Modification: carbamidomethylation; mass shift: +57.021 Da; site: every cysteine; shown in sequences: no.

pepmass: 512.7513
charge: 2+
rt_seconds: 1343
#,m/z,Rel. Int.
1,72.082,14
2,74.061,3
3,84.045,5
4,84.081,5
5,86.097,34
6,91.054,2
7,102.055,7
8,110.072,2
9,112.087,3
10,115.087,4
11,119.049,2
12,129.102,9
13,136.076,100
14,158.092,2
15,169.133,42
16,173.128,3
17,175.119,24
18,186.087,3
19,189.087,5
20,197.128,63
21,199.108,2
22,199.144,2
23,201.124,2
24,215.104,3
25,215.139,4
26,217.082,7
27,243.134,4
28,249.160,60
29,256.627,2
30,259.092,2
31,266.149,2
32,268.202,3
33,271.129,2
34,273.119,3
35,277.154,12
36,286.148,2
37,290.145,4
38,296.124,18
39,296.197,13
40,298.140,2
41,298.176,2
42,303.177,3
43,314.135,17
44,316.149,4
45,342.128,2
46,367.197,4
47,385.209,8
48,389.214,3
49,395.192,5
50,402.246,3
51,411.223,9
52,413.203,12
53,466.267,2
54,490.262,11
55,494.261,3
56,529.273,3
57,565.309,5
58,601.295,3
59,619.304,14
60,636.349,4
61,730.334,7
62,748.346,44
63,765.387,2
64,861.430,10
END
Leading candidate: YLEETVDR
Reliability: high, 99%
Modified residues: none | Elemental formula: C44H69N11O17 | Monoisotopic mass: 1023.4873 Da | Backbone bonds with an ion: 7 of 7 | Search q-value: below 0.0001 | Source protein: DNA polymerase I (polA, Q1D7R1) | Residues: 781-788 | Organism: Myxococcus xanthus | Precursor neutral mass: 1023.488 Da | Order taken from the database: none
Interpreted peaks:
mz,ion
175.119,y1
290.145,y2
389.214,y3
490.262,y4
619.304,y5
748.346,y6
861.430,y7
277.154,b2
158.092,y1-NH3
273.119,y2-NH3
601.295,y5-H2O
730.334,y6-H2O
249.160,a2
173.128,TV-CO internal
201.124,TV internal
215.104,VD internal
215.139,LE-CO internal
243.134,LE internal
259.092,EE internal
298.140,TVD-H2O internal
316.149,TVD internal
72.082,V immonium
74.061,T immonium
84.045,E-H2O immonium
86.097,L/I immonium
102.055,E immonium
112.087,R-NH3 immonium
136.076,Y immonium
Apparently also in the isolation window: KREDLEEAYVQR (3+), giving y2 303.177, y3 402.246, b4 529.273, y4 565.309, y5 636.349, y6 765.387

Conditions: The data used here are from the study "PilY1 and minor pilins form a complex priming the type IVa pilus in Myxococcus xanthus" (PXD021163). The sample derives from Myxococcus xanthus DK 1622. Recorded for this sample: strain: DK1622 derivative. Digestion was done with trypsin. MS used: Q Exactive.